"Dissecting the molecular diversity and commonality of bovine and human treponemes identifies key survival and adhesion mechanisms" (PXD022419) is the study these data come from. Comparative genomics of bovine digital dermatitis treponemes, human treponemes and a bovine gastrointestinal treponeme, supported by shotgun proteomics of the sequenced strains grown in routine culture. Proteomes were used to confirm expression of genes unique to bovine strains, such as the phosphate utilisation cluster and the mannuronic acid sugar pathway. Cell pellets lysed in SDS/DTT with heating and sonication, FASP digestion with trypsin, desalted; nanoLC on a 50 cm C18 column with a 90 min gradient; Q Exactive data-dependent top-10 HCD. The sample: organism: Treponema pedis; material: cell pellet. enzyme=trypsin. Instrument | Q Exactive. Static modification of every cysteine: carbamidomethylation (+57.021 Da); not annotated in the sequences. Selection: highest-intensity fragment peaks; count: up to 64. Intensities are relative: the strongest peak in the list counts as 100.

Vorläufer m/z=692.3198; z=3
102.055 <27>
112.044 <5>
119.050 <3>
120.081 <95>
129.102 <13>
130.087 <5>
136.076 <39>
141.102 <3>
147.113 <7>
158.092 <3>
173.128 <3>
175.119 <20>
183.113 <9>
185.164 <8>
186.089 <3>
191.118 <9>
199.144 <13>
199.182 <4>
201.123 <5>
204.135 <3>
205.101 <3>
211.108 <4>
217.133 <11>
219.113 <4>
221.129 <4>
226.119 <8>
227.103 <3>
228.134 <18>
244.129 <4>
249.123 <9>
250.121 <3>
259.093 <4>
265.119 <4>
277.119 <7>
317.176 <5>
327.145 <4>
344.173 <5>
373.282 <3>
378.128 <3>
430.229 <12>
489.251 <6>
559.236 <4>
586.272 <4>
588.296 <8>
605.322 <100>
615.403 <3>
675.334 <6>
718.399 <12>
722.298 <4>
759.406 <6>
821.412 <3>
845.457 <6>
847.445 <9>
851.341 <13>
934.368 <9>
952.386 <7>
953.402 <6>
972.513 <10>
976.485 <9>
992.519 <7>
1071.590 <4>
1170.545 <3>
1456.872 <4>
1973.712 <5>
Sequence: KDEADYETFEEIPFWR (0.99)
Modifications: none; Formula: C96H131N21O31; Calculated monoisotopic mass: 2073.9320 Da; Precursor mass error: +2.7 ppm; Bond coverage: 10 of 15; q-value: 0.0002; Measured neutral mass: 2073.938 Da; Order not fixed by the main ion series: K1-D2, E3-D5, P13-W15
Fragment assignments: 102.055 -> immonium E, 120.081 -> immonium F, 136.076 -> immonium Y, 158.092 -> y1-NH3, 175.119 -> y1, 221.129 -> int. TF-CO, 226.119 -> b2-H2O, 227.103 -> b2-NH3, 244.129 -> b2, 249.123 -> int. TF, 259.093 -> int. EE, 277.119 -> int. FE, 344.173 -> y2-NH3, 559.236 -> b5, 588.296 -> y4-NH3, 605.322 -> y4, 718.399 -> y5, 722.298 -> b6, 847.445 -> y6, 851.341 -> b7, 934.368 -> b8-H2O, 952.386 -> b8, 976.485 -> y7